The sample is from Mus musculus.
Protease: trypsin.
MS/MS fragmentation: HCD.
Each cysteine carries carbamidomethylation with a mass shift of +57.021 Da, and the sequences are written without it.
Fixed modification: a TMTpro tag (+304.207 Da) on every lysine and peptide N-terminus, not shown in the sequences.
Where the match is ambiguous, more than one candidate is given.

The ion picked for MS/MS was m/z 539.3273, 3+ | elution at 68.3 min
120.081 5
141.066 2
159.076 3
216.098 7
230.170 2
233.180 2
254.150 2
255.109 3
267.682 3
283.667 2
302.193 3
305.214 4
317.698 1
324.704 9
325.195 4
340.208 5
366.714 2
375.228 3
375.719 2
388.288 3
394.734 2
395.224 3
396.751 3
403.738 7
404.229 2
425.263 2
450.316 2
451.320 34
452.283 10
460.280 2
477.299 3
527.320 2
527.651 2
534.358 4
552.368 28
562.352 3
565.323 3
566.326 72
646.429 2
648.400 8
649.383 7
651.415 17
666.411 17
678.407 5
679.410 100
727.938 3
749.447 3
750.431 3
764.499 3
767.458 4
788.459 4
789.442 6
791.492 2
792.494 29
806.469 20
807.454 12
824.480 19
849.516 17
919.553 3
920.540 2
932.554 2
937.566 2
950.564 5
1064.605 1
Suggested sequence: FNILGTNTK
How sure: 0.99
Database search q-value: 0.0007
Organism: Mus musculus
Observed mass: 1614.960 Da
Peak assignments: 120.081 is immonium F, 141.066 is int. GT-H2O, 159.076 is int. GT, 216.098 is int. TN, 267.682 is y2-H2O²⁺, 305.214 is intact tag, 324.704 is y3-H2O²⁺, 325.195 is y3-NH3²⁺, 375.228 is y4-H2O²⁺, 375.719 is y4-NH3²⁺, 403.738 is y5-H2O²⁺, 404.229 is y5-NH3²⁺, 451.320 is y1, 452.283 is b1, 460.280 is y6-H2O²⁺, 534.358 is y2-H2O, 552.368 is y2, 566.326 is b2, 648.400 is y3-H2O, 649.383 is y3-NH3, 651.415 is a3, 666.411 is y3, 679.410 is b3, 749.447 is y4-H2O, 750.431 is y4-NH3, 764.499 is a4, 767.458 is y4, 792.494 is b4, 806.469 is y5-H2O, 807.454 is y5-NH3, 824.480 is y5, 849.516 is b5, 919.553 is y6-H2O, 920.540 is y6-NH3, 932.554 is b6-H2O, 937.566 is y6, 950.564 is b6, 1064.605 is b7